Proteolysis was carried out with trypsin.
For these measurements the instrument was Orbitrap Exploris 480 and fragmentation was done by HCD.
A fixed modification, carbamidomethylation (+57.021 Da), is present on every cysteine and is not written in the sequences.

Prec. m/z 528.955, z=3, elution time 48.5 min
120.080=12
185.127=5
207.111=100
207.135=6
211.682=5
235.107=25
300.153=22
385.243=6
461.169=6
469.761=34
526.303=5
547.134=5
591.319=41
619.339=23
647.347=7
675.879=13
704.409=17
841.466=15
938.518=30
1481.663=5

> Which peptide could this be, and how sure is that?
SFLADLPHLPGVYR (99%)

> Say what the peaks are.
120.080 is Imm-F; 185.127 is internal LA; 207.111 is a2; 235.107 is b2; 300.153 is internal LAD; 469.761 is y8^2; 526.303 is y9^2; 591.319 is y5; 619.339 is y11^2; 647.347 is b6; 675.879 is y12^2; 704.409 is y6; 841.466 is y7; 938.518 is y8

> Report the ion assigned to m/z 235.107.
The signal at m/z 235.107 corresponds to b2, namely the first 2 residues (SF), charge 1+.

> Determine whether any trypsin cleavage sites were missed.
Missed cleavages: none.

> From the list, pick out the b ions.
b2 and b6.